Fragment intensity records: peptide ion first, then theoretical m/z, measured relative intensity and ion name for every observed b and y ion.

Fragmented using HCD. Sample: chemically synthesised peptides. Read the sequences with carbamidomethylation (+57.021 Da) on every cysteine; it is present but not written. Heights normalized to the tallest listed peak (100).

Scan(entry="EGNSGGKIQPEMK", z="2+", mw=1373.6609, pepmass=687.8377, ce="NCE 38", mz_values=[147.1128, 187.0713, 278.1533, 301.1143, 407.1959, 504.2487, 594.8057, 632.3073, 743.3682, 745.3913, 871.4268, 987.5292], intensity_values=[44, 10, 69, 10, 12, 100, 5, 7, 11, 19, 14, 14], ion=["y1", "b2", "y2", "b3", "y3", "y4", "y11(2+)", "y5", "b8", "y6", "b9", "y9"])

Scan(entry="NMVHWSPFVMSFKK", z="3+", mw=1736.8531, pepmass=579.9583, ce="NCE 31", mz_values=[147.1128, 246.0907, 255.1577, 275.2078, 320.6780, 334.6523, 345.1591, 370.2122, 378.1683, 422.2762, 426.6947, 482.2180, 492.2728, 500.2289, 509.3082, 535.7888, 549.7631, 628.8284, 640.3487, 668.2973, 697.3579, 739.4171, 746.8921, 755.3293, 812.4124, 852.3821, 886.4855, 983.5383, 999.4506, 1070.5703, 1098.5189, 1256.6497], intensity_values=[14, 20, 1, 18, 15, 1, 8, 12, 11, 13, 17, 12, 20, 5, 54, 6, 1, 1, 100, 15, 21, 64, 15, 59, 5, 4, 20, 18, 46, 13, 11, 9], ion=["y1", "b2", "y4(2+)", "y2", "y5(2+)", "b5(2+)", "b3", "y6(2+)", "b6(2+)", "y3", "b7(2+)", "b4", "y8(2+)", "b8(2+)", "y4", "y9(2+)", "b9(2+)", "y10(2+)", "y5", "b5", "y11(2+)", "y6", "y12(2+)", "b6", "y13(2+)", "b7", "y7", "y8", "b8", "y9", "b9", "y10"])

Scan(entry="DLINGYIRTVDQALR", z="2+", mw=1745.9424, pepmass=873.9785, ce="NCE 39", mz_values=[175.1190, 229.1183, 288.2030, 359.2401, 487.2987, 513.2667, 602.3256, 701.3940, 802.4418, 1145.6313, 1260.6583], intensity_values=[100, 53, 6, 8, 82, 5, 9, 7, 12, 5, 7], ion=["y1", "b2", "y2", "y3", "y4", "b5", "y5", "y6", "y7", "b10", "b11"])

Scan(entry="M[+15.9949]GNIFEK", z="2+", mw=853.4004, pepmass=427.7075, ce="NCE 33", mz_values=[147.1128, 205.0641, 276.1554, 319.1071, 423.2238, 432.1911, 536.3079, 579.2595, 650.3508, 707.3723], intensity_values=[100, 29, 52, 22, 94, 9, 28, 1, 17, 39], ion=["y1", "b2", "y2", "b3", "y3", "b4", "y4", "b5", "y5", "y6"])

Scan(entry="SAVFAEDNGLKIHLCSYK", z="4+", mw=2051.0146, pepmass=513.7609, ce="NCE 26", mz_values=[147.1128, 159.0764, 199.1077, 258.1448, 335.6651, 404.1945, 405.2133, 444.9079, 460.7366, 476.2504, 499.2683, 524.7841, 526.2645, 549.9435, 557.2388, 598.9663, 609.8368, 631.9891, 666.8583, 670.3229, 724.3718, 788.8931, 807.3818, 824.4116, 897.9458, 920.4658], intensity_values=[5, 29, 1, 16, 2, 1, 3, 3, 2, 2, 4, 2, 12, 69, 4, 100, 6, 28, 13, 5, 27, 45, 2, 71, 16, 4], ion=["y1", "b2", "y3(2+)", "b3", "y5(2+)", "y6(2+)", "b4", "y11(3+)", "y7(2+)", "b5", "b14(3+)", "y8(2+)", "y13(3+)", "y14(3+)", "y4", "y15(3+)", "y10(2+)", "y16(3+)", "y11(2+)", "y5", "y12(2+)", "y13(2+)", "y6", "y14(2+)", "y15(2+)", "y7"])

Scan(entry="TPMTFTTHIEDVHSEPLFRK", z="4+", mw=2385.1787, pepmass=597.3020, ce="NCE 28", mz_values=[147.1128, 199.1077, 330.1482, 330.7132, 431.1959, 438.7505, 450.2823, 459.2129, 504.2380, 507.2800, 515.7549, 533.2487, 536.2827, 556.8142, 563.3664, 569.9653, 576.2629, 578.2643, 603.6478, 614.3276, 637.7897, 652.6707, 660.4191, 678.8489, 686.3532, 730.0334, 735.3910, 755.8534, 762.3843, 789.4617, 803.9205, 854.4443, 876.4938, 904.9681, 978.5023, 1013.5527, 1029.0261, 1373.6406], intensity_values=[5, 30, 12, 32, 7, 10, 5, 13, 11, 16, 2, 8, 14, 98, 2, 8, 20, 8, 10, 5, 35, 36, 94, 27, 88, 100, 43, 8, 36, 14, 16, 11, 36, 14, 7, 4, 9, 2], ion=["y1", "b2", "b3", "y5(2+)", "b4", "y7(2+)", "y3", "b8(2+)", "b13(3+)", "y8(2+)", "b9(2+)", "b14(3+)", "y13(3+)", "y9(2+)", "y4", "y14(3+)", "b15(3+)", "b5", "y15(3+)", "y10(2+)", "b11(2+)", "y16(3+)", "y5", "y11(2+)", "y17(3+)", "y18(3+)", "y12(2+)", "b13(2+)", "y19(3+)", "y6", "y13(2+)", "y14(2+)", "y7", "y15(2+)", "y16(2+)", "y8", "y17(2+)", "b12"])

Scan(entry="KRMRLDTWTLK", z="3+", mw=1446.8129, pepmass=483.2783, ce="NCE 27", mz_values=[147.1128, 260.1969, 286.6761, 361.2445, 382.2029, 400.7316, 451.2555, 544.2951, 582.3157, 594.8190, 648.3715, 651.3610, 660.3663], intensity_values=[37, 9, 2, 2, 2, 29, 2, 10, 3, 53, 10, 100, 19], ion=["y1", "y2", "b4(2+)", "y3", "y6(2+)", "b6(2+)", "b7(2+)", "b8(2+)", "y9(2+)", "b9(2+)", "y5", "b10(2+)", "y10(2+)"])

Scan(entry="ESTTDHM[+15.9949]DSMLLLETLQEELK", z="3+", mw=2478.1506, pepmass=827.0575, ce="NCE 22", mz_values=[147.1128, 260.1969, 389.2395, 518.2820, 551.8032, 608.3452, 632.7446, 646.3406, 689.2867, 745.8287, 759.4247, 810.3500, 860.4724, 860.8738, 989.5150, 1102.5990, 1151.3979, 1215.6831, 1264.4821, 1377.5660], intensity_values=[26, 19, 20, 29, 16, 10, 56, 50, 100, 38, 38, 27, 58, 23, 81, 41, 17, 14, 19, 19], ion=["y1", "y2", "y3", "y4", "y9(2+)", "y10(2+)", "b11(2+)", "y5", "b12(2+)", "b13(2+)", "y6", "b14(2+)", "y7", "b15(2+)", "y8", "y9", "b10", "y10", "b11", "b12"])

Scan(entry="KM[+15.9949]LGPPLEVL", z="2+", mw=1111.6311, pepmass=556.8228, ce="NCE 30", mz_values=[132.1019, 231.1703, 272.1516, 276.1376, 320.6780, 360.2129, 377.2200, 389.2217, 441.7413, 446.2432, 491.2755, 543.2960, 570.3497, 667.4025, 724.4240, 753.4327, 882.4753, 981.5438], intensity_values=[17, 32, 5, 2, 25, 2, 7, 7, 32, 8, 8, 11, 2, 6, 1, 25, 100, 15], ion=["y1", "y2", "b5(2+)", "b2", "b6(2+)", "y3", "b7(2+)", "b3", "b8(2+)", "b4", "b9(2+)", "b5", "y5", "y6", "y7", "b7", "b8", "b9"])

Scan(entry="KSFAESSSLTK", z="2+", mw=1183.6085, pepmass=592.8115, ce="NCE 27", mz_values=[147.1128, 216.1343, 248.1605, 361.2445, 363.2027, 434.2398, 448.2766, 485.2480, 519.7587, 535.3086, 563.2824, 622.3406, 751.3832, 822.4203, 824.3785, 937.4625, 969.4888, 1038.5103, 1056.5208], intensity_values=[14, 12, 17, 3, 5, 4, 3, 3, 3, 5, 5, 16, 17, 27, 5, 16, 52, 25, 100], ion=["y1", "b2", "y2", "y3", "b3", "b4", "y4", "y9(2+)", "b10(2+)", "y5", "b5", "y6", "y7", "y8", "b8", "b9", "y9", "b10", "y10"])

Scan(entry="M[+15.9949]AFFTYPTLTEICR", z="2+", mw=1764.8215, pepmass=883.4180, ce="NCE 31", mz_values=[175.1190, 219.0798, 335.1496, 366.1482, 448.2337, 577.2762, 614.2643, 678.3239, 791.4080, 892.4557, 989.5084, 1152.5718, 1253.6195, 1400.6879, 1547.7562], intensity_values=[12, 31, 3, 40, 5, 3, 2, 7, 3, 5, 100, 29, 35, 29, 7], ion=["y1", "b2", "y2", "b3", "y3", "y4", "b5", "y5", "y6", "y7", "y8", "y9", "y10", "y11", "y12"])

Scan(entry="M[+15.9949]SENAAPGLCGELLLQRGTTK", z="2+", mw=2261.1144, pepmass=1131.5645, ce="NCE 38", mz_values=[147.1128, 235.0747, 364.1173, 478.1602, 549.1973, 562.3307, 620.2344, 690.3893, 803.4734, 821.9509, 916.5574, 1029.6415, 1215.7056, 1375.7362, 1642.8945, 1713.9316], intensity_values=[11, 38, 21, 13, 40, 14, 12, 13, 33, 20, 13, 18, 18, 26, 100, 19], ion=["y1", "b2", "b3", "b4", "b5", "y5", "b6", "y6", "y7", "y15(2+)", "y8", "y9", "y11", "y12", "y15", "y16"])

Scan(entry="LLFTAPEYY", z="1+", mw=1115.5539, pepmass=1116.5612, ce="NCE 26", mz_values=[182.0812, 227.1754, 345.1445, 374.2438, 474.1871, 475.2915, 546.3286, 571.2399, 642.2770, 643.3813, 743.3246, 772.4240, 890.3931, 935.4873, 1003.4771], intensity_values=[1, 2, 11, 2, 1, 3, 11, 100, 13, 1, 3, 2, 3, 4, 1], ion=["y1", "b2", "y2", "b3", "y3", "b4", "b5", "y4", "y5", "b6", "y6", "b7", "y7", "b8", "y8"])